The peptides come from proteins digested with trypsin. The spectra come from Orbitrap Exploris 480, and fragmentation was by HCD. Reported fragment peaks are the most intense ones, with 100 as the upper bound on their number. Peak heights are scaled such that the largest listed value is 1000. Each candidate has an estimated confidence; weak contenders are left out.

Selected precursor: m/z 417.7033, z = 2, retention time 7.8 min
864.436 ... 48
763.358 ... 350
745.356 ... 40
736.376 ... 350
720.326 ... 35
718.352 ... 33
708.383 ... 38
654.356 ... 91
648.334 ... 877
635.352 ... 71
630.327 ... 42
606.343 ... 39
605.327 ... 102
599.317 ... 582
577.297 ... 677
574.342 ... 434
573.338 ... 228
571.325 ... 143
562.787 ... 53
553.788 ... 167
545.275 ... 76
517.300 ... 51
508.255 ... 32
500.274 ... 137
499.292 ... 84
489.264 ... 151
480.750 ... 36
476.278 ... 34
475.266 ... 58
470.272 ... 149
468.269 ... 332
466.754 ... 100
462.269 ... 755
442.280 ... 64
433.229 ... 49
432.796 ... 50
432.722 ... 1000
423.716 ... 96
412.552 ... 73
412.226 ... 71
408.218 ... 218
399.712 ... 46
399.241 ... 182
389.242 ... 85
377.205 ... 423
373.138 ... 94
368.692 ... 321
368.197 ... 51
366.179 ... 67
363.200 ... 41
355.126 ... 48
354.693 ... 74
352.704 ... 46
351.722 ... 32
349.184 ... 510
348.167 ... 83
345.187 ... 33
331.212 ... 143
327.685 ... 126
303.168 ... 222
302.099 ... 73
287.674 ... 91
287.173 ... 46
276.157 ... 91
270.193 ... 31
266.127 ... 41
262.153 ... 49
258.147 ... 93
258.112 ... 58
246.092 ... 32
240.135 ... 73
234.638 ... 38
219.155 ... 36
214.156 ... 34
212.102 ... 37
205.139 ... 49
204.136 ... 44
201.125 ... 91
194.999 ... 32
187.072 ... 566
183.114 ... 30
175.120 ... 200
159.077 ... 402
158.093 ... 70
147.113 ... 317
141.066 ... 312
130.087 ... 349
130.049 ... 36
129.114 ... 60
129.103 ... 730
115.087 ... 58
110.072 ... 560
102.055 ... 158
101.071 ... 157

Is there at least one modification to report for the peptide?
Negative.

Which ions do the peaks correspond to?
175.12 is y(1) +R | 262.15 is y(2) +S | 349.18 is y(3) +S | 462.27 is y(4) +I | 577.30 is y(5) +D | 648.33 is y(6) +A | 763.36 is y(7) +D | 187.07 is b(2) +AD | 258.11 is b(3) +A | 373.14 is b(4) +D | 158.09 is y(1)-NH3 | 630.33 is y(6)-H2O | 745.36 is y(7)-H2O | 355.13 is b(4)-H2O | 159.08 is a(2) | 302.10 is int DAD | 129.11 is immonium R

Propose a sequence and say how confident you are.
ADADISSR
Probability: 99%
Looks chimeric with: RLEAEHQIEK, 3+, precursor 418.23. Ions: 147.11 is y(1) | 270.19 is b(2) | 276.16 is y(2) | 389.24 is y(3) | 470.27 is b(4) | 517.30 is y(4) | 599.32 is b(5) | 654.36 is y(5) | 736.38 is b(6) | 864.44 is b(7)